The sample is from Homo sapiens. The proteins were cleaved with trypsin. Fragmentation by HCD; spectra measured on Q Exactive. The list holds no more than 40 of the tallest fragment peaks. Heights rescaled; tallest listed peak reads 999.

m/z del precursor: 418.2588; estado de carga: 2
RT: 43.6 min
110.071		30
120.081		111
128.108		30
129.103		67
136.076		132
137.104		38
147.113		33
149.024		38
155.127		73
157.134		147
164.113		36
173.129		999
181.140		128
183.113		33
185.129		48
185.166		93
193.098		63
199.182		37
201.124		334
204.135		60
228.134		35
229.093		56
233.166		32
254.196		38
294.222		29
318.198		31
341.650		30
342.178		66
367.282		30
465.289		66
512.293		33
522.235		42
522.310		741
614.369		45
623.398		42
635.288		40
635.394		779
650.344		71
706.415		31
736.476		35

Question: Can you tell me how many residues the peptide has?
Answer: It has 8 residues.

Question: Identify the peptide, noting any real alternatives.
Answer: SLLGGNIR(+6.02)
Reliability: firm, 99%

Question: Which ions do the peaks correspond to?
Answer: 181.140 is y1, 294.222 is y2, 465.289 is y4, 522.310 is y5, 635.394 is y6, 318.198 is y6^2+, 201.124 is b2, 164.113 is y1-17, 183.113 is b2-18, 173.129 is a2, 228.134 is int. NI, 229.093 is int. GGN, 342.178 is int. LGGN

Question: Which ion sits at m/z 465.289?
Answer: It is y4 at m/z 465.289: the last 4 residues (GNIR), charge 1+.

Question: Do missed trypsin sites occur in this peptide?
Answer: Zero missed sites.